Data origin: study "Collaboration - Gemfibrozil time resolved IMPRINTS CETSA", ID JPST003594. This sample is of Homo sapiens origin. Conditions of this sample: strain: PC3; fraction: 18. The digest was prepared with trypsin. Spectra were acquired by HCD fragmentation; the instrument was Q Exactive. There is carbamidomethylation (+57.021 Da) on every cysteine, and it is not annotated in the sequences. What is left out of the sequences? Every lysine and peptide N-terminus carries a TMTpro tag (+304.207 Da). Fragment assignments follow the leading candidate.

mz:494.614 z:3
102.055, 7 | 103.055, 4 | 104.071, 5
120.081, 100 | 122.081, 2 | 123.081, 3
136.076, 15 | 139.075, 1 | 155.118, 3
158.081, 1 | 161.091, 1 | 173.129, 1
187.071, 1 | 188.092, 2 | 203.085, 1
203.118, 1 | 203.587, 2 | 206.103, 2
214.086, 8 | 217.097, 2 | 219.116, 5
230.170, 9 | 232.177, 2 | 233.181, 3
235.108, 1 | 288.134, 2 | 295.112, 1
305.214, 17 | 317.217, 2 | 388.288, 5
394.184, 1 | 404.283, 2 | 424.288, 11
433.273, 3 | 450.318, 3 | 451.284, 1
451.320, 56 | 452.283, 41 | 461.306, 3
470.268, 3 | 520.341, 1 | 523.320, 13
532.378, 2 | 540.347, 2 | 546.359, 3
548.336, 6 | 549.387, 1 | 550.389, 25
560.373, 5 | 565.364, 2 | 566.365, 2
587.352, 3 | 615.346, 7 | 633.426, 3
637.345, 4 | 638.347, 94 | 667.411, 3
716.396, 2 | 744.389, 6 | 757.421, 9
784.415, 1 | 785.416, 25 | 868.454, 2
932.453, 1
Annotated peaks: F immonium 120.081 | b3+ 638.347 | y1+ 451.320 | b1+ 452.283 | y2+ 550.389 | b4+ 785.416 | tag ion 305.214 | b2+ 523.320 | a1+ 424.288 | a4+ 757.421 | y3-CH4SO+ 633.426 | b5-CH4SO+ 868.454 | y2-H2O+ 532.378 | b5+ 932.453 | int AD 187.071 | int FM[Oxidation] 295.112
Top candidate: FADFM[Oxidation]VK
Probability correct: 0.98
PTMs: oxidation on M5
Elemental formula: C57[13C]14H110N10[15N]4O17S
Monoisotopic mass: 1480.8245 Da
Cleavages seen: 6 of 6
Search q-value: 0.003
Protein: Glycine--tRNA ligase (GARS1, P41250)
Location: 198-204
Species: Homo sapiens